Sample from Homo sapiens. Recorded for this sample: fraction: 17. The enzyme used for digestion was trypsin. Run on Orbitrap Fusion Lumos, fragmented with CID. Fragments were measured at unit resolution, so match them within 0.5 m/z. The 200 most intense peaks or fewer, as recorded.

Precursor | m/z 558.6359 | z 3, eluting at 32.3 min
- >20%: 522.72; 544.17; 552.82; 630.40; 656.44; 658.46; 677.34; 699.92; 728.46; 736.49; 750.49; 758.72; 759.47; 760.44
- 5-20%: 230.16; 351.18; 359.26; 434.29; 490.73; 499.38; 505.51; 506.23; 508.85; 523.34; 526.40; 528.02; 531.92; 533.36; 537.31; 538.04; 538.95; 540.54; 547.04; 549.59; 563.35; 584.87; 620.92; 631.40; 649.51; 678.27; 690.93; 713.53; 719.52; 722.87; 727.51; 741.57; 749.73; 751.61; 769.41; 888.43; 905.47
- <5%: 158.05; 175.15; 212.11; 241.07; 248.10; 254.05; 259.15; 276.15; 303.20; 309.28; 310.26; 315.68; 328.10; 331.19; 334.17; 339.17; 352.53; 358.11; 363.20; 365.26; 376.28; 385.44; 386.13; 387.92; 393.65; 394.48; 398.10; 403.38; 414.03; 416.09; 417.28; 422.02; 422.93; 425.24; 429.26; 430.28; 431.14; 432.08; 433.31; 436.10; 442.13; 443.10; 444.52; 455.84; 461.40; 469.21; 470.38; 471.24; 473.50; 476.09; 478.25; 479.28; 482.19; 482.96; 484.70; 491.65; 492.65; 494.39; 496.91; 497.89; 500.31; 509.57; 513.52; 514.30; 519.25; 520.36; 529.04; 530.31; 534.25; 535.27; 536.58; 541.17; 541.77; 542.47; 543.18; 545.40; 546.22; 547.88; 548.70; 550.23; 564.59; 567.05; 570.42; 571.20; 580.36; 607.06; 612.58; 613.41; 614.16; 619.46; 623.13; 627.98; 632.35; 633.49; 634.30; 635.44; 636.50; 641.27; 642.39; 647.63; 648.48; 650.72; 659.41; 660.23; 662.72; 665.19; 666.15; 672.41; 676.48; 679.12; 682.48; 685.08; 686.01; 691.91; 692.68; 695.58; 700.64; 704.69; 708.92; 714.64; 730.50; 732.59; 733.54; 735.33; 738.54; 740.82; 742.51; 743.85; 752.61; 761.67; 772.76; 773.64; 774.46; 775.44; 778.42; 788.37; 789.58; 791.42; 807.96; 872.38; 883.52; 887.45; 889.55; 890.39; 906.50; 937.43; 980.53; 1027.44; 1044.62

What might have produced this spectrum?
(tmt)-EFGNPNRPVASTR
Estimated confidence: secure
Alternatives: none

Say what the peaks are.
175.15 [y1], 363.20 [y3], 434.29 [y4], 533.36 [y5], 630.40 [y6], 499.38 [y9 2+], 658.46 [y12 2+], 359.26 [b1], 506.23 [b2], 563.35 [b3], 677.34 [b4], 888.43 [b6], 522.72 [b7 2+], 620.92 [b9 2+], 656.44 [b10 2+], 699.92 [b11 2+], 750.49 [b12 2+], 690.93 [b11-H2O 2+], 741.57 [b12-H2O 2+], 552.82 [p-H2O 3+], 534.25 [y5 isotope], 631.40 [y6 isotope], 678.27 [b4 isotope], 889.55 [b6 isotope]

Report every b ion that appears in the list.
b1, b2, b3, b4, b6, b7, b9, b10, b11 and b12.

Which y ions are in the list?
y1, y3, y4, y5, y6, y9 and y12.

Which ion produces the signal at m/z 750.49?
m/z 750.49 is b12 2+: the first 12 residues (EFGNPNRPVAST), charge 2+.

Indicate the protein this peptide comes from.
18S rRNA aminocarboxypropyltransferase (TSR3, Q9UJK0), residues 244 to 256.